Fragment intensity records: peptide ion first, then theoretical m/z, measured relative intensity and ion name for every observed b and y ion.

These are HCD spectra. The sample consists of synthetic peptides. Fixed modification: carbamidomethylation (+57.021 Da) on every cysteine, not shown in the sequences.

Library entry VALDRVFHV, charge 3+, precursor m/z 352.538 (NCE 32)
BEGIN PEAKS
> 885.494(116) (y(7))
> 772.410(480) (y(6))
> 657.383(116) (y(5))
> 555.325(765) (b(5))
> 478.769(476) (y(8)(2+))
> 443.251(331) (y(7)(2+))
> 402.214(155) (y(3))
> 386.709(53) (y(6)(2+))
> 329.195(158) (y(5)(2+))
> 278.166(32) (b(5)(2+))
> 255.145(999) (y(2))
> 251.145(66) (y(4)(2+))
> 171.113(233) (b(2))
> 118.086(174) (y(1))
END PEAKS

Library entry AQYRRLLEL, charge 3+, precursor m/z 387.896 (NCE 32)
BEGIN PEAKS
> 901.537(32) (b(7))
> 788.453(53) (b(6))
> 675.369(31) (b(5))
> 545.822(302) (y(8)(2+))
> 515.793(793) (b(8)(2+))
> 481.793(391) (y(7)(2+))
> 451.272(613) (b(7)(2+))
> 400.261(27) (y(6)(2+))
> 394.730(565) (b(6)(2+))
> 374.229(18) (y(3))
> 338.188(999) (b(5)(2+))
> 261.145(22) (y(2))
> 200.103(215) (b(2))
> 132.102(676) (y(1))
END PEAKS

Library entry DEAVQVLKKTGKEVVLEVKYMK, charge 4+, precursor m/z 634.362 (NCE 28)
BEGIN PEAKS
> 1009.575(32) (y(8))
> 996.600(35) (y(17)(2+))
> 983.565(35) (b(18)(2+))
> 947.066(40) (y(16)(2+))
> 934.030(60) (b(17)(2+))
> 910.507(93) (y(7))
> 890.524(32) (y(15)(2+))
> 869.509(34) (b(16)(2+))
> 826.476(44) (y(14)(2+))
> 812.967(39) (b(15)(2+))
> 807.138(23) (y(21)(3+))
> 797.423(142) (y(6))
> 796.778(31) (b(21)(3+))
> 764.124(999) (y(20)(3+))
> 763.433(106) (b(14)(2+))
> 762.429(68) (y(13)(2+))
> 753.098(23) (b(20)(3+))
> 740.445(327) (y(19)(3+))
> 711.905(19) (y(12)(2+))
> 707.422(282) (y(18)(3+))
> 668.380(67) (y(5))
> 664.736(110) (y(17)(3+))
> 649.377(25) (b(12)(2+))
> 631.713(59) (y(16)(3+))
> 619.347(21) (y(10)(2+))
> 594.018(40) (y(15)(3+))
> 569.312(56) (y(4))
> 542.314(24) (b(15)(3+))
> 508.622(27) (y(13)(3+))
> 505.291(19) (y(8)(2+))
> 455.757(43) (y(7)(2+))
> 441.217(62) (y(3))
> 415.182(37) (b(4))
> 399.215(19) (y(6)(2+))
> 334.694(87) (y(5)(2+))
> 316.114(252) (b(3))
> 278.153(30) (y(2))
> 245.077(561) (b(2))
> 147.113(74) (y(1))
END PEAKS

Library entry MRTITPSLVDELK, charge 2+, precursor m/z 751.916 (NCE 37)
BEGIN PEAKS
> 1356.719(66) (b(12))
> 1243.635(607) (b(11))
> 1114.593(999) (b(10))
> 1001.551(57) (y(9))
> 999.566(183) (b(9))
> 900.504(768) (y(8))
> 900.497(768) (b(8))
> 803.451(14) (y(7))
> 787.413(403) (b(7))
> 716.419(37) (y(6))
> 622.321(9) (b(11)(2+))
> 603.335(426) (y(5))
> 603.328(426) (b(5))
> 557.800(35) (b(10)(2+))
> 504.266(165) (y(4))
> 502.281(85) (b(4))
> 500.286(44) (b(9)(2+))
> 450.755(120) (y(8)(2+))
> 450.752(120) (b(8)(2+))
> 394.210(66) (b(7)(2+))
> 389.239(82) (y(3))
> 389.197(47) (b(3))
> 350.694(30) (b(6)(2+))
> 288.149(76) (b(2))
> 260.197(473) (y(2))
> 147.113(495) (y(1))
END PEAKS

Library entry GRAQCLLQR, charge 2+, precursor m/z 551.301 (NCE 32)
BEGIN PEAKS
> 927.483(696) (b(8))
> 888.472(687) (y(7))
> 817.435(208) (y(6))
> 799.424(688) (b(7))
> 689.376(385) (y(5))
> 686.340(447) (b(6))
> 573.256(137) (b(5))
> 529.346(156) (y(4))
> 522.790(57) (y(8)(2+))
> 444.740(50) (y(7)(2+))
> 416.262(193) (y(3))
> 413.226(79) (b(4))
> 400.216(97) (b(7)(2+))
> 343.674(156) (b(6)(2+))
> 303.178(168) (y(2))
> 285.167(150) (b(3))
> 214.130(211) (b(2))
> 175.119(999) (y(1))
END PEAKS

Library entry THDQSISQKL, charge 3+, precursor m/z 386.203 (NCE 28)
BEGIN PEAKS
> 588.372(105) (y(5))
> 569.231(456) (b(5))
> 482.199(381) (b(4))
> 475.287(696) (y(4))
> 354.141(575) (b(3))
> 260.197(999) (y(2))
> 239.114(895) (b(2))
> 132.102(561) (y(1))
END PEAKS

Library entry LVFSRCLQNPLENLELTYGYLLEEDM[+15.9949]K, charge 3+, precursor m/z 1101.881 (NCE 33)
BEGIN PEAKS
> 1846.878(23) (y(15))
> 1813.927(39) (b(15))
> 1684.884(27) (b(14))
> 1619.751(80) (y(13))
> 1571.800(55) (b(13))
> 1490.708(109) (y(12))
> 1457.757(187) (b(12))
> 1377.624(191) (y(11))
> 1328.714(151) (b(11))
> 1276.577(179) (y(10))
> 1215.630(24) (b(10))
> 1214.583(39) (y(20)(2+))
> 1118.578(999) (b(9))
> 1113.513(375) (y(9))
> 1056.492(112) (y(8))
> 1004.535(512) (b(8))
> 893.428(213) (y(7))
> 876.476(162) (b(7))
> 842.946(286) (b(14)(2+))
> 786.404(98) (b(13)(2+))
> 780.344(314) (y(6))
> 763.392(78) (b(6))
> 729.382(120) (b(12)(2+))
> 667.260(320) (y(5))
> 664.861(73) (b(11)(2+))
> 608.319(162) (b(10)(2+))
> 603.361(78) (b(5))
> 559.792(296) (b(9)(2+))
> 538.218(278) (y(4))
> 502.771(50) (b(8)(2+))
> 447.260(58) (b(4))
> 409.175(174) (y(3))
> 360.228(21) (b(3))
> 294.148(350) (y(2))
> 213.160(186) (b(2))
> 147.113(59) (y(1))
END PEAKS

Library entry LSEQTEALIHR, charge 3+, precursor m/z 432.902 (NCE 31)
BEGIN PEAKS
> 967.532(154) (y(8))
> 839.473(910) (y(7))
> 759.352(77) (b(7))
> 738.426(565) (y(6))
> 688.315(42) (b(6))
> 609.383(891) (y(5))
> 592.307(571) (y(10)(2+))
> 548.791(158) (y(9)(2+))
> 538.346(583) (y(4))
> 484.270(174) (y(8)(2+))
> 458.225(38) (b(4))
> 425.262(999) (y(3))
> 420.240(169) (y(7)(2+))
> 369.716(65) (y(6)(2+))
> 312.178(830) (y(2))
> 305.195(113) (y(5)(2+))
> 269.677(72) (y(4)(2+))
> 213.135(73) (y(3)(2+))
> 201.123(357) (b(2))
> 175.119(519) (y(1))
END PEAKS

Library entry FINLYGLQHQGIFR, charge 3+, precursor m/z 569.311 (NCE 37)
BEGIN PEAKS
> 1331.722(20) (y(11))
> 1218.638(539) (y(10))
> 1055.574(839) (y(9))
> 998.553(165) (y(8))
> 885.469(506) (y(7))
> 757.410(999) (y(6))
> 723.386(103) (y(12)(2+))
> 666.365(106) (y(11)(2+))
> 620.352(580) (y(5))
> 609.823(498) (y(10)(2+))
> 528.291(346) (y(9)(2+))
> 499.780(118) (y(8)(2+))
> 492.293(508) (y(4))
> 443.238(46) (y(7)(2+))
> 435.271(73) (y(3))
> 379.209(247) (y(6)(2+))
> 375.203(332) (b(3))
> 322.187(196) (y(2))
> 261.160(339) (b(2))
> 175.119(241) (y(1))
END PEAKS